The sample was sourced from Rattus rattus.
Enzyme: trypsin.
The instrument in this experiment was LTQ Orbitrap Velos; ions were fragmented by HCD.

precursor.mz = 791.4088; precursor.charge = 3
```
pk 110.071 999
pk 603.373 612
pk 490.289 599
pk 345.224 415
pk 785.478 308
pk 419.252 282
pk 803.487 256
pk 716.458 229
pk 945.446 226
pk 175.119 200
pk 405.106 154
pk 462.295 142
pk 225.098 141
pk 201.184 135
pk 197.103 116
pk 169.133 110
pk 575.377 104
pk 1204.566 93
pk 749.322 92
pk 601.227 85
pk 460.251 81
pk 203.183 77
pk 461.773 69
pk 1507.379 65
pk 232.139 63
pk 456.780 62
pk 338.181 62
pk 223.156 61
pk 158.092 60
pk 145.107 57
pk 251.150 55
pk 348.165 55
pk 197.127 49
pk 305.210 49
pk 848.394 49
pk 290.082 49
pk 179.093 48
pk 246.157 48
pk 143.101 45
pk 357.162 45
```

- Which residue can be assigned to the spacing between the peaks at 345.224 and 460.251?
  The difference is 115.027, which corresponds to aspartate (D), residue mass 115.027.

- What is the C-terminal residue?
  Arginine, i.e. R.

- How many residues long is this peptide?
  The peptide is 19 residues long.

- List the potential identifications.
  [iTRAQ8plex]-NALISHLDGTTPVC[Carbamidomethyl]EDIGR [near certain, 99%]

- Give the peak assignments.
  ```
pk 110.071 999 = imm(H)
pk 603.373 612 = b3
pk 490.289 599 = b2
pk 345.224 415 = y3
pk 785.478 308 = b5-H2O
pk 419.252 282 = b1
pk 803.487 256 = b5
pk 716.458 229 = b4
pk 945.446 226 = y8
pk 175.119 200 = y1
pk 405.106 154 = internal-C[Carbamidomethyl]ED
pk 462.295 142 = a2
pk 225.098 141 = internal-SH
pk 201.184 135 = ?
pk 197.103 116 = internal-SH-CO
pk 169.133 110 = internal-PV-CO
pk 575.377 104 = a3
pk 1204.566 93 = y11
pk 749.322 92 = y6
pk 601.227 85 = internal-PVC[Carbamidomethyl]ED
pk 460.251 81 = y4
pk 203.183 77 = ?
pk 461.773 69 = b6-H2O 2+
pk 1507.379 65 = ?
pk 232.139 63 = y2
pk 456.780 62 = ?
pk 338.181 62 = internal-ISH
pk 223.156 61 = internal-HL-CO
pk 158.092 60 = y1-NH3
pk 145.107 57 = ?
pk 251.150 55 = internal-HL
pk 348.165 55 = ?
pk 197.127 49 = internal-PV
pk 305.210 49 = cleaved tag
pk 848.394 49 = y7
pk 290.082 49 = internal-C[Carbamidomethyl]E
pk 179.093 48 = ?
pk 246.157 48 = ?
pk 143.101 45 = ?
pk 357.162 45 = internal-PVC[Carbamidomethyl]
```